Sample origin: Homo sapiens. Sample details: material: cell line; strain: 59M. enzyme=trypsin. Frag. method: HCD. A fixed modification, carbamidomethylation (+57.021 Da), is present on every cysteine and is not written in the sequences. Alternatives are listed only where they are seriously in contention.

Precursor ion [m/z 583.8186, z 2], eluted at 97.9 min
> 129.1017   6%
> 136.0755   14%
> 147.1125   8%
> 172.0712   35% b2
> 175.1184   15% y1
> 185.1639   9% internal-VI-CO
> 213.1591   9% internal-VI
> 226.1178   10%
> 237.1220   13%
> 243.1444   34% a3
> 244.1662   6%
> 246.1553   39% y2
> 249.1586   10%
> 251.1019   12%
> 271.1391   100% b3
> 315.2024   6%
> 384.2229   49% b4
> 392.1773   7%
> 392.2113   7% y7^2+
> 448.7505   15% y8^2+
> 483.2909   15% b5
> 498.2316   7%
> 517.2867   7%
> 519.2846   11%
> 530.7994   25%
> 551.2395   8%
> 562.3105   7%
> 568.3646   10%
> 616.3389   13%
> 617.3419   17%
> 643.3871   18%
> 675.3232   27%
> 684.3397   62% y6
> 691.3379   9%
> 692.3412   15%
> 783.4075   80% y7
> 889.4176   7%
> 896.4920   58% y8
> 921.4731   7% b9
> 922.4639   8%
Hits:
1) [Carbamyl]-GAVIVVSHDAR | secure
Modified residues: carbamylation on the N-terminus | Formula: C49H83N17O16 | Monoisotopic mass: 1165.6204 Da | Bonds covered: 6 of 10 | Source protein: ATP-binding cassette sub-family F member 1 (ABCF1, Q8NE71) | Residues: 790-800 | Organism: Homo sapiens | Neutral mass: 1165.623 Da